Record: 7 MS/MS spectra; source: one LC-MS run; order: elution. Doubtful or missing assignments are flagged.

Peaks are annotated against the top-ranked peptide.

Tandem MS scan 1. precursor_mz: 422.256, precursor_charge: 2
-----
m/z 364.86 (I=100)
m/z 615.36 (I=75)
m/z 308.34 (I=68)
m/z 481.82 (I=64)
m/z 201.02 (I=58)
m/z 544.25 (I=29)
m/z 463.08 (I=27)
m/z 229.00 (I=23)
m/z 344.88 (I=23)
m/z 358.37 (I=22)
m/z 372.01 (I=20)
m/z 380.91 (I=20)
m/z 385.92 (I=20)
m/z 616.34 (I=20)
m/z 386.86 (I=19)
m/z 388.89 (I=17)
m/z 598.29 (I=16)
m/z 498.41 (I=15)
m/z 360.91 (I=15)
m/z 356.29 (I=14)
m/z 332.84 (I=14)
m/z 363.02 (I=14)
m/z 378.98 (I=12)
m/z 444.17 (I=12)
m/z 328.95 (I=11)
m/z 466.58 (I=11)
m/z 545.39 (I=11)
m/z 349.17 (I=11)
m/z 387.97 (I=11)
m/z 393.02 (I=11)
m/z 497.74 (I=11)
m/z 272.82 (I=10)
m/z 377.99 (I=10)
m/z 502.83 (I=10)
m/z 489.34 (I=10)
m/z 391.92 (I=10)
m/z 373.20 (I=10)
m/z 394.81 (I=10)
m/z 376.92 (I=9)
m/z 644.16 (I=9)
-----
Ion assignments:
  544.25 y4
  272.82 y4(2+)
  615.36 y5
  308.34 y5(2+)
  364.86 y6(2+)
  229.00 b2
  201.02 a2
  545.39 y4 isotope
  616.34 y5 isotope
Top hit: DIAKRLQ (confidence 0.85) / something unlisted (confidence 0.15)
Formula: C36H66N12O11; Cleavages seen: 3 of 6; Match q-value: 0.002; Observed mass: 842.497 Da

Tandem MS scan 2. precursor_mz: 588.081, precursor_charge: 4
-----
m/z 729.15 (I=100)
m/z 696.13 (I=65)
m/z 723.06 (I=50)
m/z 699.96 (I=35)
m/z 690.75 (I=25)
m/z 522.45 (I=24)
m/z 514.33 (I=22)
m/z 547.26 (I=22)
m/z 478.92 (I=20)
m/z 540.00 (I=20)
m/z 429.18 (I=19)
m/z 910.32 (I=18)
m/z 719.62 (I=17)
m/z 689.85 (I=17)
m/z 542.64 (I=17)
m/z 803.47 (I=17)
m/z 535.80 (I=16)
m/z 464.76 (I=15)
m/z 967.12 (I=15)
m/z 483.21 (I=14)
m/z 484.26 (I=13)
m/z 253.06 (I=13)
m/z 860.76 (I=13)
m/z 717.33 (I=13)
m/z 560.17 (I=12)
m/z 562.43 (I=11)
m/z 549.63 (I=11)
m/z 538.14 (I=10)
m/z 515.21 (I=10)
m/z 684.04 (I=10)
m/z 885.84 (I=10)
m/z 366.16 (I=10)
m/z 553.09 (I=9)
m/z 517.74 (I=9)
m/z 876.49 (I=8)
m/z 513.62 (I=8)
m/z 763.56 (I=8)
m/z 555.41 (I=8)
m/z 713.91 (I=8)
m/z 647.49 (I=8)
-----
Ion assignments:
  699.96 y19(3+)
  253.06 b2
  366.16 b3
  696.13 b19(3+)
  562.43 b5-H2O or y5-H2O
  729.15 b20(3+) or y13(2+)
  876.49 b16-H2O(2+) or y16-H2O(2+)
  885.84 y16(2+) or b16(2+)
Top hit: DHITIPSKKGKGTLHRVSEVF (confidence 0.75) / something unlisted (confidence 0.25)
Observed mass: 2348.295 Da

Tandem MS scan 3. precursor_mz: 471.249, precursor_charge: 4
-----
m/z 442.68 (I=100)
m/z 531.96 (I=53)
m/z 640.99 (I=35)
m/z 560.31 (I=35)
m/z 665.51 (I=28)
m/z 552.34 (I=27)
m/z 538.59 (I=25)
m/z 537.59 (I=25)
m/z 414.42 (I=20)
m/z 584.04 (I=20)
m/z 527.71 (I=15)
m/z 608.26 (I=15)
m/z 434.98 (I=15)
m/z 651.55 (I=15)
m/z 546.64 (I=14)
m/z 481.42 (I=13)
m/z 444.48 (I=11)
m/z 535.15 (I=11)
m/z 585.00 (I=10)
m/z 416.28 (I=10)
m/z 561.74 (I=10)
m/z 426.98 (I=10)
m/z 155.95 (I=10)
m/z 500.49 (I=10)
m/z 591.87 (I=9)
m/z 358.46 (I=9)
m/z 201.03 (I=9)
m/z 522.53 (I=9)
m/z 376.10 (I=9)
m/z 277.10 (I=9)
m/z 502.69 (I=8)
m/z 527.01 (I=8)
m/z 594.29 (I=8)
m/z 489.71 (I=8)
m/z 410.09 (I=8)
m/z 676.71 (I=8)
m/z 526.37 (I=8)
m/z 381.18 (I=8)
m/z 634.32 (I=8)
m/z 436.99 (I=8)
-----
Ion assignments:
  155.95 y1
  416.28 y3
  436.99 y7(2+)
  584.04 b11(2+)
  665.51 b12(2+)
  634.32 y11-H2O(2+)
  201.03 a2
Top hit: DIPDRSRVAVGYHFIH (confidence 0.90)
Formula: C85H128N26O23; Cleavages seen: 5 of 15; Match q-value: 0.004; Observed mass: 1880.967 Da

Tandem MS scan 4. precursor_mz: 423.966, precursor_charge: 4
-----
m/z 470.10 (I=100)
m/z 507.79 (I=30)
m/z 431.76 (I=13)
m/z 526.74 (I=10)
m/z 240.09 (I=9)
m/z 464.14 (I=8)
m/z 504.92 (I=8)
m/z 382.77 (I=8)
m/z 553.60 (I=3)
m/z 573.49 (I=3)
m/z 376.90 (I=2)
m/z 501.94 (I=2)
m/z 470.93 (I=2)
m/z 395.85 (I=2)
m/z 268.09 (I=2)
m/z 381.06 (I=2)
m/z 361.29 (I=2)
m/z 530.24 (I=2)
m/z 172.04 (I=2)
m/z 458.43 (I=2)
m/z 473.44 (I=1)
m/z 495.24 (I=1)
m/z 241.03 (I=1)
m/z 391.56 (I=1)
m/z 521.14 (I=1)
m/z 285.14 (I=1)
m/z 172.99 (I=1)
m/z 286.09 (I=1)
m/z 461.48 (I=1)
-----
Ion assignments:
  573.49 y9(2+)
  382.77 y9(3+)
  431.76 y10(3+)
  470.10 y11(3+)
  507.79 y12(3+)
  526.74 y13(3+)
  464.14 y11-H2O(3+)
  504.92 y8(2+) or b13(3+)
Top hit: DGIDFHSSINRLRY (confidence 0.98)
Formula: C74H113N23O23; Cleavages seen: 5 of 13; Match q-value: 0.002; Observed mass: 1691.835 Da

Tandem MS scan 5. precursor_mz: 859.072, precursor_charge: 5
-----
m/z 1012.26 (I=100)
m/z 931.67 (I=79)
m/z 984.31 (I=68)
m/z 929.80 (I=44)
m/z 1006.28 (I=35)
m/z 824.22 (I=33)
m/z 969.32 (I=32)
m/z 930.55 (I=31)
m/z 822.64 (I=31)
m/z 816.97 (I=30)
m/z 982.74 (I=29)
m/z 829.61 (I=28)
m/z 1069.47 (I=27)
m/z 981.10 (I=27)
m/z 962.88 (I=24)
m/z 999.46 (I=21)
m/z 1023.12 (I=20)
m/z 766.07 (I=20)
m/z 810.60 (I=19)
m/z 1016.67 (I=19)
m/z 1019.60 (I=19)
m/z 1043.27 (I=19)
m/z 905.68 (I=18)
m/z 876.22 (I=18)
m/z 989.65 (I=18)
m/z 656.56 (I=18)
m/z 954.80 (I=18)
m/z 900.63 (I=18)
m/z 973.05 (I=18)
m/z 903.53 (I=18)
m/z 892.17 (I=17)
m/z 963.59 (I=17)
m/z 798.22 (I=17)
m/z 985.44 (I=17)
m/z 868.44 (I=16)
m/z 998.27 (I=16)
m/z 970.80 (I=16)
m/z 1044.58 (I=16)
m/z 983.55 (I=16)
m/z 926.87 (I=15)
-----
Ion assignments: none
Top hit: no confident match
Observed mass: 4290.324 Da

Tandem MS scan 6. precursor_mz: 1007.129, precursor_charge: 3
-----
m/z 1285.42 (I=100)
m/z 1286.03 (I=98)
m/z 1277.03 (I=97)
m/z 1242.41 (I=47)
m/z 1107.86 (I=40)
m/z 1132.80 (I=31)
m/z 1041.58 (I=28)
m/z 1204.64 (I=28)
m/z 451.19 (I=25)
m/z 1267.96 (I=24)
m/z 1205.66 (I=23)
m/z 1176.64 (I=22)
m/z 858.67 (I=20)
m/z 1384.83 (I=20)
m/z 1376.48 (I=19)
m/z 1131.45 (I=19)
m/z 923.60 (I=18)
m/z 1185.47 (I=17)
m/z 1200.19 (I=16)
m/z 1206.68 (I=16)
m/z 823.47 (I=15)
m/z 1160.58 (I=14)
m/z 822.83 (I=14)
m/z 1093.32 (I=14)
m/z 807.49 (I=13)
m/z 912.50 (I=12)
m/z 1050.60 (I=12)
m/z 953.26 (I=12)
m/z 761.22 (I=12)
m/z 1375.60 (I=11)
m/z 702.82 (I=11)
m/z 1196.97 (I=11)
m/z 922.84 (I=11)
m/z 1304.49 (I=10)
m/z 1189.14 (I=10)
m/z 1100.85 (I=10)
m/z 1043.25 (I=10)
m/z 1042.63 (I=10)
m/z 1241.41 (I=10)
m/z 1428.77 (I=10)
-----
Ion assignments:
  451.19 y4
  807.49 y7
  1041.58 y9
  1204.64 y10
  822.83 y14(2+)
  922.84 y16(2+)
  1131.45 y20(2+)
  1375.60 b13
  1185.47 b21(2+)
  1241.41 b22(2+)
  1285.42 b23(2+)
  1042.63 y9 isotope
  1205.66 y10 isotope
Top hit: DAEENAEEGTETVNNLVYSFRLSPTSF (confidence 0.90)
Formula: C130H195N33O50; Cleavages seen: 9 of 26; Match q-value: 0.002; Observed mass: 3018.365 Da

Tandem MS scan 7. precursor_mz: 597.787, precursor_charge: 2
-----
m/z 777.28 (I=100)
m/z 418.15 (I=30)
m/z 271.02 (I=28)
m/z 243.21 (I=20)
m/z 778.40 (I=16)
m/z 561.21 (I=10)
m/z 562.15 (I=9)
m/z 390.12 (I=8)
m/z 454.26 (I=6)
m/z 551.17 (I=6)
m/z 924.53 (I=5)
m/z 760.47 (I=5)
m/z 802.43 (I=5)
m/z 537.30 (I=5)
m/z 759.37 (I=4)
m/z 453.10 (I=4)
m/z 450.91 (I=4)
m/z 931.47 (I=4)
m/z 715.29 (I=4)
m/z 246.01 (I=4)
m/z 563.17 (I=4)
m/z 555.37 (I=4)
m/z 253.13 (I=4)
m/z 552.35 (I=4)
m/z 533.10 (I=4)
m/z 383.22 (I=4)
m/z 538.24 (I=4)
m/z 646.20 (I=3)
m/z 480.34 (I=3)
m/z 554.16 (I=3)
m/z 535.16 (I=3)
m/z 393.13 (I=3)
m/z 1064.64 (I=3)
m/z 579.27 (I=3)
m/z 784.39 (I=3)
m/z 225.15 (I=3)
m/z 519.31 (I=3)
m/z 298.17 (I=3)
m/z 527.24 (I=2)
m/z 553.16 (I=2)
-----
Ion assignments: none
Top hit: no peptide assigned
Observed mass: 1193.559 Da

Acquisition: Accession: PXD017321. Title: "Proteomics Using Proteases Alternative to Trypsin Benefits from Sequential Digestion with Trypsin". The biological material was derived from Schizosaccharomyces pombe OY26. Experimental condition: strain: oy26; material: whole cell lysate; extract: in-gel digest with AspN. enzyme=Asp-N. Run on LTQ Orbitrap Elite, fragmented with CID. Fragment masses are of low resolution, good to about 0.5 m/z.